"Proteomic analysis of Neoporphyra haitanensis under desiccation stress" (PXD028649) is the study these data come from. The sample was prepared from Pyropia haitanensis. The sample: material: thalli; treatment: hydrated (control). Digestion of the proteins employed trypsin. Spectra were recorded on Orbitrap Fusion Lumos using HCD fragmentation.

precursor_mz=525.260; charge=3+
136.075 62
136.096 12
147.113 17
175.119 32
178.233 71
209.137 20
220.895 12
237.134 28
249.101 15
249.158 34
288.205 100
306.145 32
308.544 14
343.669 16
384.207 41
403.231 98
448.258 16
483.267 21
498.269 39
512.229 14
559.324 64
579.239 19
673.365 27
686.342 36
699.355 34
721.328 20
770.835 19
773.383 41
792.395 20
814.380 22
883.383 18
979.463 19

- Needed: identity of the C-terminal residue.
  Arginine, written R.

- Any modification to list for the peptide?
  No, none to report.

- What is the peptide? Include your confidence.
  1. FVHVTDDSNGVDLR - 99%

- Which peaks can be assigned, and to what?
  y(1): 175.119
internal VH: 237.134
y(2): 288.205
b(3): 384.207
y(3): 403.231
b(4): 483.267
y(5): 559.324
y(6): 673.365
b(6): 699.355
b(7): 814.380

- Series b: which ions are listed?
  b3, b4, b6 and b7.

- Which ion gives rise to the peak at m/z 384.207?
  The ion b(3) accounts for m/z 384.207: the first 3 residues (FVH), charge 1+.

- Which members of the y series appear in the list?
  y1, y2, y3, y5 and y6.

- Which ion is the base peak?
  The peak at m/z 288.205 belongs to y(2), i.e. the last 2 residues (LR), charge 1+.